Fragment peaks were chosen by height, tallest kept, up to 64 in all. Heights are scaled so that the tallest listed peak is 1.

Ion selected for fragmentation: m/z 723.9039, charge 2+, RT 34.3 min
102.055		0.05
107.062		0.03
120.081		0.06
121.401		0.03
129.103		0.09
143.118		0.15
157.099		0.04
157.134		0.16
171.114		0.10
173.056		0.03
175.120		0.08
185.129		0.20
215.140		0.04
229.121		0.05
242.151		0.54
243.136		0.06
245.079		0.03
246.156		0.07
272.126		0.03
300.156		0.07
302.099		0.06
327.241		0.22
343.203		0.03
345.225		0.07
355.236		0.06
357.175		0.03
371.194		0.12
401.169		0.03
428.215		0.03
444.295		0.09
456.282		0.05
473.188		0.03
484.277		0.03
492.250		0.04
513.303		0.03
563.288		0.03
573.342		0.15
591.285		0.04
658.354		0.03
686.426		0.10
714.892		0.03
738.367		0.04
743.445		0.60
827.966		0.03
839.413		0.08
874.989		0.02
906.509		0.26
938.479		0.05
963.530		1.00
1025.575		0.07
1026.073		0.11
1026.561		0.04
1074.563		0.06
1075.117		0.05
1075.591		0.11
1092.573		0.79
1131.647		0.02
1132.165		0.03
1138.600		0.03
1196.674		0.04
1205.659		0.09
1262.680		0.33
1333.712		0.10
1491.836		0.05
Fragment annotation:
175.120 → y1
246.156 → y2
345.225 → y3
444.295 → y4
573.342 → y5
686.426 → y6
743.445 → y7
906.509 → y8
963.530 → y9
1092.573 → y10
1205.659 → y11
1262.680 → y12
1333.712 → y13
185.129 → b2
242.151 → b3
355.236 → b4
484.277 → b5
1074.563 → y10-H2O
658.354 → y13-H2O^2
157.134 → a2
327.241 → a4
456.282 → a5
143.118 → int(GL-CO)
171.114 → int(GL)
215.140 → int(LE-CO)
229.121 → int(EV)
243.136 → int(LE)
300.156 → int(GLE)
357.175 → int(GLEG)
371.194 → int(AGLE)
102.055 → imm. E
Candidates:
  IAGLEGYGLEVVAR	0.99
Mods: none; Monoisotopic mass: 1445.7878 Da; Intensity explained: 80%; Cleavages seen: 13 of 13; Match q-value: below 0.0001; Protein: Riboflavin biosynthesis protein RibBA (ribBA, A0A1M6KFX9); Position in protein: 359-372; Neutral mass: 1445.793 Da

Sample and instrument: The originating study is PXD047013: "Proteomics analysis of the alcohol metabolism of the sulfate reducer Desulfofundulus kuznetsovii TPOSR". Sample source (organism): Desulfofundulus sp. TPOSR. The sample: strain: TPOSR (DSM 110707); genome: GCF_011393055.1; material: cells; treatment: lactate (20 mM) as electron donor; time: mid-exponential phase. Digestion protease: trypsin. Acquired on Orbitrap Exploris 480 with HCD.